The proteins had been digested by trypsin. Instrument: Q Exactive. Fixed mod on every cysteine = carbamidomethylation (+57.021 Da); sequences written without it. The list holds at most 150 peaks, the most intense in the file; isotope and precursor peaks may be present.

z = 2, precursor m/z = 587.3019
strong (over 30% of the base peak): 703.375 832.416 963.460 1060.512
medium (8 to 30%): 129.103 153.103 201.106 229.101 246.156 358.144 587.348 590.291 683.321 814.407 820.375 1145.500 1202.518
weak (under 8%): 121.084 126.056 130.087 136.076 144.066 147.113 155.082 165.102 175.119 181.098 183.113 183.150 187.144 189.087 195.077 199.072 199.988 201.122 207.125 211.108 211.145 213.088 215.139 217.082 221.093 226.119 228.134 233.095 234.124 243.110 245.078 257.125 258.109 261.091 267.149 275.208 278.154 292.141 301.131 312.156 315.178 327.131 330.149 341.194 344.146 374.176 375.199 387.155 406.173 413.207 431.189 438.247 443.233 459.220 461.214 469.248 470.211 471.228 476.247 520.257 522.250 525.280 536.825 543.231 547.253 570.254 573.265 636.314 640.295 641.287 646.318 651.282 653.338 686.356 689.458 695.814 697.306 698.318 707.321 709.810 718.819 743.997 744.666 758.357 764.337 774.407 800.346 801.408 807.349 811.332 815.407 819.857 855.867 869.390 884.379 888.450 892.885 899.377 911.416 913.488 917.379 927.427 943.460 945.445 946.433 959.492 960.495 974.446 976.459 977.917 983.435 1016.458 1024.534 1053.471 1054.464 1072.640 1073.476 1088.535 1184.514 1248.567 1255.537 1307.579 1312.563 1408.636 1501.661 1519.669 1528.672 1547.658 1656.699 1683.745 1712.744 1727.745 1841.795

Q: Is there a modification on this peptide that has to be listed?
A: None to report.

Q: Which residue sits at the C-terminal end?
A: R, arginine.

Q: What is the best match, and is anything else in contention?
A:
1) IPMELNTEAR (prob. 99%)

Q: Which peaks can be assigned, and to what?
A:
* 175.119 = y1
* 183.150 = a2
* 201.106 = int. PM-CO
* 211.145 = b2
* 228.134 = int. LN
* 229.101 = int. PM
* 233.095 = int. ME-CO
* 246.156 = y2
* 261.091 = int. ME
* 358.144 = int. PME
* 374.176 = int. MEL
* 375.199 = y3
* 443.233 = a4
* 459.220 = y4-NH3
* 471.228 = b4
* 476.247 = y4
* 522.250 = y9-NH3²⁺
* 573.265 = y5-NH3
* 590.291 = y5
* 703.375 = y6
* 814.407 = y7-H2O
* 815.407 = y7-H2O iso1
* 832.416 = y7
* 911.416 = b8-NH3
* 945.445 = y8-H2O
* 946.433 = y8-NH3
* 963.460 = y8
* 1060.512 = y9